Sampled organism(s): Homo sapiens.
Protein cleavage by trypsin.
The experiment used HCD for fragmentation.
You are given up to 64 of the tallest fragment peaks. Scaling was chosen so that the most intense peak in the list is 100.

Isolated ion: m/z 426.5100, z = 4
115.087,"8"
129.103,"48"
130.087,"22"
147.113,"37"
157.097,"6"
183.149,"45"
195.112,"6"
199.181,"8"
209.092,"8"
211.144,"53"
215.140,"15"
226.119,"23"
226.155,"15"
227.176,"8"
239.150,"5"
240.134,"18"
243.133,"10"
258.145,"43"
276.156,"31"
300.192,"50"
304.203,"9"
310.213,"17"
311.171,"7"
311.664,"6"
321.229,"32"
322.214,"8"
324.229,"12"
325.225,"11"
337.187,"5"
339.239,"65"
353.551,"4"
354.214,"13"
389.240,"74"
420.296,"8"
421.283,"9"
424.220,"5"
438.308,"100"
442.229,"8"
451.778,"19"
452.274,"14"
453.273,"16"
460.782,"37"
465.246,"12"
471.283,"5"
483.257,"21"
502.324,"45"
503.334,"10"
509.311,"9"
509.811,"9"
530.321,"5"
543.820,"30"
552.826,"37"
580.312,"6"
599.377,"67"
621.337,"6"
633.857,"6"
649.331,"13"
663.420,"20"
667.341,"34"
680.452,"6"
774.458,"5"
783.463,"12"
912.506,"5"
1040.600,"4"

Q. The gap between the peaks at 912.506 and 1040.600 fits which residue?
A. The two peaks differ by 128.094; this matches lysine (K), residue mass 128.095.

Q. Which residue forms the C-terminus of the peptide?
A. K (lysine).

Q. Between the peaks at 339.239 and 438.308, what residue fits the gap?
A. The distance between the peaks is 99.069, which fits the residue mass of valine (V), 99.068.

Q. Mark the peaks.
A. 147.113 [y1 +K], 276.156 [y2 +E], 389.240 [y3 +L], 502.324 [y4 +L], 599.377 [y5 +P], 300.192 [y5²⁺], 783.463 [y7 +PS], 912.506 [y8 +E], 1040.600 [y9 +K], 226.155 [b2 +KP], 339.239 [b3 +I], 438.308 [b4 +V], 663.420 [b6 +PQ], 460.782 [b8²⁺ +KE], 509.311 [b9²⁺ +P], 552.826 [b10²⁺ +S], 129.103 [y1-H2O], 130.087 [y1-NH3], 258.145 [y2-H2O], 321.229 [b3-H2O], 322.214 [b3-NH3], 420.296 [b4-H2O], 421.283 [b4-NH3], 211.144 [b4-NH3²⁺], 451.778 [b8-H2O²⁺], 452.274 [b8-NH3²⁺], 543.820 [b10-H2O²⁺], 199.181 [int(LL-CO)], 215.140 [int(LE-CO)], 226.119 [int(PQ)], 227.176 [int(LL)], 243.133 [int(LE)], 310.213 [int(PIV)], 324.229 [int(PLL)], 354.214 [int(PQK)], 442.229 [int(KEPS)], 453.273 [int(PLLE)], 483.257 [int(PQKE)], 580.312 [int(PQKEP)], 667.341 [int(PQKEPS)], 509.811 [b9²⁺+i]

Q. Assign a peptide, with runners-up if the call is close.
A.
- KPIVPQKEPSPLLEK	0.99